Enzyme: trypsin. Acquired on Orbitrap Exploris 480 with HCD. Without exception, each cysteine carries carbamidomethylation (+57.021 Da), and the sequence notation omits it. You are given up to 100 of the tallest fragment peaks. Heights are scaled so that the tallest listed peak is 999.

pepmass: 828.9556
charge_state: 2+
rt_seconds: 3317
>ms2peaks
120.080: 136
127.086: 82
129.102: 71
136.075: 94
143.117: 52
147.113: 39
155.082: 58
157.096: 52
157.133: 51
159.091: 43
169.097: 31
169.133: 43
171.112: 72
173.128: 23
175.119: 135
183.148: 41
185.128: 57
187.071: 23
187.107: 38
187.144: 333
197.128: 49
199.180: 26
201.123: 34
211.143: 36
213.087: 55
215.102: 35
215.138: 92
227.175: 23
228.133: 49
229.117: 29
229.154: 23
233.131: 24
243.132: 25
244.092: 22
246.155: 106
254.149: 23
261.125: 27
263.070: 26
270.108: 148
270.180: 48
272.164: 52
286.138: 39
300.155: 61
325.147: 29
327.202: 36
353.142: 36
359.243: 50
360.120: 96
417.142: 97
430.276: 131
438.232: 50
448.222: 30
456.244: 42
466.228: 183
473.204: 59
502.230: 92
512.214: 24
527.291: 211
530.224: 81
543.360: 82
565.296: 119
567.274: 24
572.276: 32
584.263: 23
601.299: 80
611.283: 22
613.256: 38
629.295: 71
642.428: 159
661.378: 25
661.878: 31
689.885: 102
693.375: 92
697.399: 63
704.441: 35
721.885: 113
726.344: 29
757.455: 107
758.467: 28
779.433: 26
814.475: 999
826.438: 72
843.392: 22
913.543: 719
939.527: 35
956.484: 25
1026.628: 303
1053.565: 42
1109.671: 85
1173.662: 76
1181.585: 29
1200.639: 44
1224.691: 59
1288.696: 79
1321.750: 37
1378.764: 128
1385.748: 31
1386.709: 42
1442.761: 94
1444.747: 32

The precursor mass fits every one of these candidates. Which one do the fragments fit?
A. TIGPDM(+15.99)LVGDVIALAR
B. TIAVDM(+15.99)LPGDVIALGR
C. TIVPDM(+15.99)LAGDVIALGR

Best fit: A
b and y ion matches: 17 for A, 4 for B and 4 for C.

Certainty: high
Fragment ions: 127.086 -> int. GP-28, 129.102 -> int. VG-28, 143.117 -> int. IG-28, 155.082 -> int. GP, 157.096 -> int. VG, 157.133 -> int. IA-28, 171.112 -> int. IG, 175.119 -> y1, 185.128 -> int. IA, 187.107 -> int. DV-28, 187.144 -> a2, 197.128 -> b2-18, 213.087 -> int. PD, 215.102 -> int. DV, 215.138 -> b2, 233.131 -> int. M(+15.99)L-28, 246.155 -> y2, 254.149 -> b3-18, 261.125 -> int. M(+15.99)L, 263.070 -> int. DM(+15.99), 270.108 -> int. GPD, 270.180 -> int. LVG, 359.243 -> y3, 360.120 -> int. PDM(+15.99), 417.142 -> int. GPDM(+15.99), 430.276 -> y4, 466.228 -> b5-18, 473.204 -> int. PDM(+15.99)L, 543.360 -> y5, 567.274 -> b6-64, 572.276 -> int. PDM(+15.99)LV, 629.295 -> int. PDM(+15.99)LVG, 642.428 -> y6, 661.378 -> y13-64^2+, 661.878 -> y13-64^2+ iso1, 689.885 -> y14-64^2+, 693.375 -> y13^2+, 721.885 -> y14^2+, 726.344 -> b7-18, 757.455 -> y7, 779.433 -> b8-64, 814.475 -> y8, 913.543 -> y9, 1026.628 -> y10, 1109.671 -> y11-64, 1173.662 -> y11, 1224.691 -> y12-64, 1288.696 -> y12, 1321.750 -> y13-64, 1378.764 -> y14-64, 1385.748 -> y13, 1442.761 -> y14